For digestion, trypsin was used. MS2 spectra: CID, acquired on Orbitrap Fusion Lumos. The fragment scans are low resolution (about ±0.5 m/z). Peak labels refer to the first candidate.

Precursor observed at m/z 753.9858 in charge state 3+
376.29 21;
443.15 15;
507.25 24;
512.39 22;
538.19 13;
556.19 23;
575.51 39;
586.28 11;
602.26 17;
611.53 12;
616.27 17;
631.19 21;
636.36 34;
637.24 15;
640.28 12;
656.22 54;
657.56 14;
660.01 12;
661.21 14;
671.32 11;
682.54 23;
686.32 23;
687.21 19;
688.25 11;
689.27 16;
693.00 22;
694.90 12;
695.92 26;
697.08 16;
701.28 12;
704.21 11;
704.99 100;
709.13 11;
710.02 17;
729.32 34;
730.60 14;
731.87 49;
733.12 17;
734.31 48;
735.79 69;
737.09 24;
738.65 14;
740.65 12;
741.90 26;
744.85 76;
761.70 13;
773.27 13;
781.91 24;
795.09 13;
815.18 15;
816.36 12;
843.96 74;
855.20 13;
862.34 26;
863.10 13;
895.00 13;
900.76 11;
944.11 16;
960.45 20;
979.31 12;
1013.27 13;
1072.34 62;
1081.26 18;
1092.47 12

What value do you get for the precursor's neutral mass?
The m/z less the proton mass (1.00728), all multiplied by 3, is 2258.936 Da.

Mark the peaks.
1013.27: y8, 694.90: y11^2+, 843.96: y14^2+, 944.11: y16^2+, 631.19: b6, 738.65: b13^2+, 616.27: y5-H3PO4, 443.15: b4-H2O, 729.32: b13-H2O^2+, 979.31: b17^2+ or y17^2+

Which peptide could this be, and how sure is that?
[Acetyl]-MEASLGIQMDEPMAFS[Phospho]PQR (firm)

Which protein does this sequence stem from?
Cell division cycle 7-related protein kinase (CDC7, O00311), residues 1 to 19.